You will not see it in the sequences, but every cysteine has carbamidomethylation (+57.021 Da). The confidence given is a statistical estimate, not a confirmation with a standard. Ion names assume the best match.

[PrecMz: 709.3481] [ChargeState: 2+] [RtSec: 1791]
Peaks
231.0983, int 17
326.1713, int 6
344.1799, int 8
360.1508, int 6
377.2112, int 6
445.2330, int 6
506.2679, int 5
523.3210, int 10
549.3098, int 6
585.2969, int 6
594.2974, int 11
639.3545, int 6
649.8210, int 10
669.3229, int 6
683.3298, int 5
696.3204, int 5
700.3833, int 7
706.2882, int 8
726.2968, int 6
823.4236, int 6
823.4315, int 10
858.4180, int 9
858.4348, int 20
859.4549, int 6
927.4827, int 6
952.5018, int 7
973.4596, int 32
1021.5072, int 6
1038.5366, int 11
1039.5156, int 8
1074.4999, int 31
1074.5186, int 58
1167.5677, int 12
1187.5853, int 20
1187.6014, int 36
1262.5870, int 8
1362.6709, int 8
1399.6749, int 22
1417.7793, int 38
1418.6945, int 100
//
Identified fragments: [(231.0983, "b2"), (326.1713, "b3-H2O"), (344.1799, "b3"), (377.2112, "y3-H2O"), (445.2330, "b4"), (523.3210, "y4"), (585.2969, "y10-H2O²⁺"), (594.2974, "y10²⁺"), (649.8210, "y11-H2O²⁺"), (858.4348, "y7"), (973.4596, "y8"), (1074.5186, "y9"), (1187.6014, "y10")]
Likeliest peptide: TELTDGYN(+0.98)KFTK
Assignment confidence: probable
Close rivals: none
Theoretical neutral mass: 1416.6773 Da
Precursor error: +3.1 ppm
Explained intensity: 38%
Backbone bonds with an ion: 5 of 11
Measured neutral mass: 1416.682 Da
Order taken from the database: T1-E2, G6-N8, K9-K12

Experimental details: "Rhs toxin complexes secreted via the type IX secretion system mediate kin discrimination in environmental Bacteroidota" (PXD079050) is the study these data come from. The sample was sourced from Chryseobacterium nematophagum. Sample conditions: material: culture supernatant (secreted proteins); genotype: wild type; time: overnight culture; extract: TCA precipitation. Peptides were generated by digestion with trypsin. Source instrument: timsTOF HT.